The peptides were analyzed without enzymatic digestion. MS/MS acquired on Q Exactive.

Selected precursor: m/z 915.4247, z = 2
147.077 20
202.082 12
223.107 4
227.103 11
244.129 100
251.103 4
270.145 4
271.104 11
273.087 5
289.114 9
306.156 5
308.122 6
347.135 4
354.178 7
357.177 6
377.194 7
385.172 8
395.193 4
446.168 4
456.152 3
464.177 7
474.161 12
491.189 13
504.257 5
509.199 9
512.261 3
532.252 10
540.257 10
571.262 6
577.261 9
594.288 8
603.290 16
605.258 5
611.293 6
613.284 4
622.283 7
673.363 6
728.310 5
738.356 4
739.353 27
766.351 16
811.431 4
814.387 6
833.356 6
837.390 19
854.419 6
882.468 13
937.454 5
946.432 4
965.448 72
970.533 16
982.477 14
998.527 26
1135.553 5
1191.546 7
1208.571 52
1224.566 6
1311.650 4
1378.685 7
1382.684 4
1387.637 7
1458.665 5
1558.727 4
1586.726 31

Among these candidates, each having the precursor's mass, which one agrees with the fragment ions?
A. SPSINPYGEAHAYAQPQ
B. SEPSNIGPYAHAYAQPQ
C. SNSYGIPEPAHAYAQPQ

C. Looking at matched b and y ions, we get 9 for A, 8 for B and 14 for C.

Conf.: 99%
What each peak is: y2+ (244.13) | y9-NH3+ (965.45) | y11+ (1208.57) | b15+ (1586.73) | y1+ (147.08) | internal-PEPAHA (603.29) | y9+ (982.48) | b5-H2O+ (491.19) | b2+ (202.08) | b3-H2O+ (271.10) | y2-NH3+ (227.10) | internal-PAHAY (540.26) | internal-PEPAH (532.25) | b3+ (289.11) | b5+ (509.20) | a6+ (594.29) | y11-NH3+ (1191.55) | y13+ (1378.69) | b13+ (1387.64) | b6+ (622.28) | internal-PAHA (377.19) | y3-H2O+ (354.18) | internal-PAHAYA (611.29) | b12+ (1224.57) | internal-SYG (308.12) | y7+ (814.39) | b14+ (1458.67) | internal-PAH (306.16) | b6-NH3+ (605.26) | a15+ (1558.73) | internal-SY-CO (223.11) | internal-PEPA (395.19) | internal-SY (251.10)